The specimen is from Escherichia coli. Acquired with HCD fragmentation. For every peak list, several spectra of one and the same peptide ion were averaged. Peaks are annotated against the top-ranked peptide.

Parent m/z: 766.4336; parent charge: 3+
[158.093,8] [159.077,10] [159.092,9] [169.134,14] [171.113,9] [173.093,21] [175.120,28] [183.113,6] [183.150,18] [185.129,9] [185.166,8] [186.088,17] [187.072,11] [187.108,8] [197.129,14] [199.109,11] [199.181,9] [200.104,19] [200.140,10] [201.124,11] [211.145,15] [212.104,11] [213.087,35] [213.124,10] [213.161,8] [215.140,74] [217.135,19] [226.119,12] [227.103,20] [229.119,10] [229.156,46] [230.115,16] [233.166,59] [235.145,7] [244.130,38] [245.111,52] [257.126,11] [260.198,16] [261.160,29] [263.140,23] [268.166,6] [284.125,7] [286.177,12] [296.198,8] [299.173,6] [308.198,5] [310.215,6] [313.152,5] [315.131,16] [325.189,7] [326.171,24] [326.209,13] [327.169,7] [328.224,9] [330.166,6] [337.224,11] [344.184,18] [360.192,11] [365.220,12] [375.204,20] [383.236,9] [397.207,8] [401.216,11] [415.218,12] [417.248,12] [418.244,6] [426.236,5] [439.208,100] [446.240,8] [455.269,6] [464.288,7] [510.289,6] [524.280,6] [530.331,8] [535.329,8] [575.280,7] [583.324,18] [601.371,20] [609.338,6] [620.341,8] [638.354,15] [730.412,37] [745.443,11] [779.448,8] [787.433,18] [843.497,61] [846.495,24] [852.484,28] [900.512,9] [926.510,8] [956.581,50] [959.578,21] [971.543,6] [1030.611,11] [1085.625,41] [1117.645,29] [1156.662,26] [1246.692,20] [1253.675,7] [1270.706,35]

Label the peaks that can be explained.
175.120 → y1 +R
417.248 → y3 +LE
530.331 → y4 +I
601.371 → y5 +A
730.412 → y6 +E
843.497 → y7 +I
956.581 → y8 +I
1085.625 → y9 +E
1156.662 → y10 +A
1270.706 → y11 +N
171.113 → b2 +GI
158.093 → y1-NH3
1253.675 → y11-NH3
268.166 → int. PVA
299.173 → int. LNA
315.131 → int. NAE
375.204 → int. FLN
446.240 → int. FLNA
418.244 → y3 isotope

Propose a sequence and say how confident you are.
#1 GINSPVAKFLNAEIIEAILER | 99%

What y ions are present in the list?
y1, y3, y4, y5, y6, y7, y8, y9, y10 and y11.

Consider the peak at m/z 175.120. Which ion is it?
m/z 175.120 is labelled y1, which refers to the last residue (R), charge 1+.

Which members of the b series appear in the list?
b2.